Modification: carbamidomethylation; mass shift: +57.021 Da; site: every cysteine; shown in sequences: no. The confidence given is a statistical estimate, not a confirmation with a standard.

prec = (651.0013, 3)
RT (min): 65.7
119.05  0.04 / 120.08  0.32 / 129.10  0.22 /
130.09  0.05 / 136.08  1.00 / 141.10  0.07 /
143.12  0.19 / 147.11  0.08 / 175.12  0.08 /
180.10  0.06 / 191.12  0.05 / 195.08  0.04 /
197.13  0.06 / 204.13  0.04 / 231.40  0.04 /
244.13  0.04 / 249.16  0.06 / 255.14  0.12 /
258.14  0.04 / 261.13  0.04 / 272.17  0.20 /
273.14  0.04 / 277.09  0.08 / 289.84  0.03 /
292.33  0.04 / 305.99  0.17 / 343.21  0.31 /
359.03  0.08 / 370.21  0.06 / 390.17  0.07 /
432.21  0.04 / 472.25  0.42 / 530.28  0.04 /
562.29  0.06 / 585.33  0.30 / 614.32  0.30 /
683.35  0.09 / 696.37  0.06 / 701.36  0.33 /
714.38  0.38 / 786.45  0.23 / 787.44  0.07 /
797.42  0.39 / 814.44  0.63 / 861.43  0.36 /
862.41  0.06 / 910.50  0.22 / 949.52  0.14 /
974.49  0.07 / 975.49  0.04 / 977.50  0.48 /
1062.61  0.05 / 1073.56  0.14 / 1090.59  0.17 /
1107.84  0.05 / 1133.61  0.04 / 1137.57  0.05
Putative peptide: RQLTDSIYLM(ox)EIEAPR
Probability: 0.99
Competing matches: n/a
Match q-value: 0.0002; Taxon: Clostridioides difficile; Neutral mass: 1949.982 Da
Marked peaks:
175.12	y1
272.17	y2
343.21	y3
472.25	y4
585.33	y5
714.38	y6
974.49	y8
1137.57	y9
614.32	b5
701.36	b6
814.44	b7
977.50	b8
1090.59	b9
255.14	y2-17
696.37	y6-18
910.50	y8-64
191.12	b3-17^2
683.35	b6-18
797.42	b7-17
1073.56	b9-17
786.45	a7
261.13	internal-LM(ox)
277.09	internal-M(ox)E
390.17	internal-LM(ox)E
136.08	immonium Y

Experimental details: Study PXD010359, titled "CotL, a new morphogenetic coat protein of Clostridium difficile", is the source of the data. This sample is of Clostridioides difficile 630 origin. Recorded for this sample: strain: 630; material: spores; extract: total spore proteins, urea 8 M. The proteins were cleaved with trypsin. The measurements used Q Exactive HF as the mass spectrometer and HCD for fragmentation.